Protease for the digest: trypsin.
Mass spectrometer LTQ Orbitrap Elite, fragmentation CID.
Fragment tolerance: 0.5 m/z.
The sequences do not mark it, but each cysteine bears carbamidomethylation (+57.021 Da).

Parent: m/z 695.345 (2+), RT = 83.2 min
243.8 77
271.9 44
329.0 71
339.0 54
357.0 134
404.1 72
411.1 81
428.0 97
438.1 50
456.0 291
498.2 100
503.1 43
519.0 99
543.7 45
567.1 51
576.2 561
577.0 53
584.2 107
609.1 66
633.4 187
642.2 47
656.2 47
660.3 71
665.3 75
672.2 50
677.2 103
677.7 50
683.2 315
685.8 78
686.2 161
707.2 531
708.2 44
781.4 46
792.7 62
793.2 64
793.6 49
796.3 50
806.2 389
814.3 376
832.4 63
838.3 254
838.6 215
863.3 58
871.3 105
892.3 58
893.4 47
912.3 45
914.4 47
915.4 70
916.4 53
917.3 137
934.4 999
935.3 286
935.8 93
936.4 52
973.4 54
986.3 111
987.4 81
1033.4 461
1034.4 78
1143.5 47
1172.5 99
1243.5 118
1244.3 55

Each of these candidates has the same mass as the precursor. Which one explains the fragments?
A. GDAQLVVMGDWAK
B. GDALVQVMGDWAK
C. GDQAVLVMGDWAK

B, namely GDALVQVMGDWAK.

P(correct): 0.99
Peak labels: 243.8 -> b3, 329.0 -> a4, 339.0 -> b4-H2O, 357.0 -> b4, 404.1 -> y3, 428.0 -> a5, 438.1 -> b5-H2O, 456.0 -> b5, 519.0 -> y4, 567.1 -> b6-NH3, 576.2 -> y5, 584.2 -> b6, 665.3 -> b7-H2O, 683.2 -> b7, 686.2 -> prec-H2O++, 707.2 -> y6, 708.2 -> y6 M+1, 796.3 -> b8-H2O, 806.2 -> y7, 814.3 -> b8, 871.3 -> b9, 917.3 -> y8-NH3, 934.4 -> y8, 935.3 -> y8 M+1, 986.3 -> b10, 987.4 -> b10 M+1, 1033.4 -> y9, 1034.4 -> y9 M+1, 1172.5 -> b11, 1243.5 -> b12, 1244.3 -> b12 M+1